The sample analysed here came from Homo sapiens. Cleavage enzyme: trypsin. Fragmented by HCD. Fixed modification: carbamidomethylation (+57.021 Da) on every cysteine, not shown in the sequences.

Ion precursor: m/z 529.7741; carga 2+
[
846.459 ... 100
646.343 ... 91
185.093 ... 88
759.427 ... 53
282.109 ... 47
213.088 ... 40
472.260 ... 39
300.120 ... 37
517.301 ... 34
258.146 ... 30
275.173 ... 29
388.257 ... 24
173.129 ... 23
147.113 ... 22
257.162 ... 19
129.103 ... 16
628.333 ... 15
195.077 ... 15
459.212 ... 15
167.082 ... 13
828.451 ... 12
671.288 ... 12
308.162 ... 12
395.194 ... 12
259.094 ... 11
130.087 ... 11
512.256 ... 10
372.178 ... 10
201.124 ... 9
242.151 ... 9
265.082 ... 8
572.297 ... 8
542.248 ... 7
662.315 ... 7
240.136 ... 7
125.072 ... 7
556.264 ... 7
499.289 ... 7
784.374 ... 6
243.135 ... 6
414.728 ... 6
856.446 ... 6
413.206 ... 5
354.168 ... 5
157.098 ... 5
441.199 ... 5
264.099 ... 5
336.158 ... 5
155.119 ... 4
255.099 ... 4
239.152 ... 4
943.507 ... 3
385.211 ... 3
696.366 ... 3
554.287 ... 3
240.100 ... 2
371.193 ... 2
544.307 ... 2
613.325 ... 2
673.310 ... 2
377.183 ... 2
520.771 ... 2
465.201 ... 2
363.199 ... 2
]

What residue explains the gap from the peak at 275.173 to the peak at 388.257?
Taking the difference yields 113.084, in agreement with leucine or isoleucine (L/I), residue mass 113.084.

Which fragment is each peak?
129.10 is y1-H2O+, 130.09 is y1-NH3+, 147.11 is y1+, 173.13 is SL-CO internal, 185.09 is a2+, 195.08 is b2-H2O+, 201.12 is SL internal, 213.09 is b2+, 242.15 is IQ internal, 243.14 is LE internal, 257.16 is y2-H2O+, 258.15 is y2-NH3+, 259.09 is EE internal, 275.17 is y2+, 282.11 is b3-H2O+, 300.12 is b3+, 354.17 is LEE-H2O internal, 371.19 is EIQ internal, 372.18 is LEE internal, 385.21 is a4+, 388.26 is y3+, 395.19 is b4-H2O+, 413.21 is b4+, 414.73 is y7-H2O++, 459.21 is SLEE internal, 472.26 is y8++, 499.29 is y4-H2O+, 517.30 is y4+, 520.77 is precursor-H2O++, 542.25 is b5+, 556.26 is PSLEE internal, 628.33 is y5-H2O+, 646.34 is y5+, 671.29 is b6+, 759.43 is y6+, 784.37 is b7+, 828.45 is y7-H2O+, 846.46 is y7+, 943.51 is y8+

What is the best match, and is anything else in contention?
DPSLEEIQK
Conf.: 99%

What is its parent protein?
Stathmin-4 (STMN4, Q9H169), residues 88 to 96.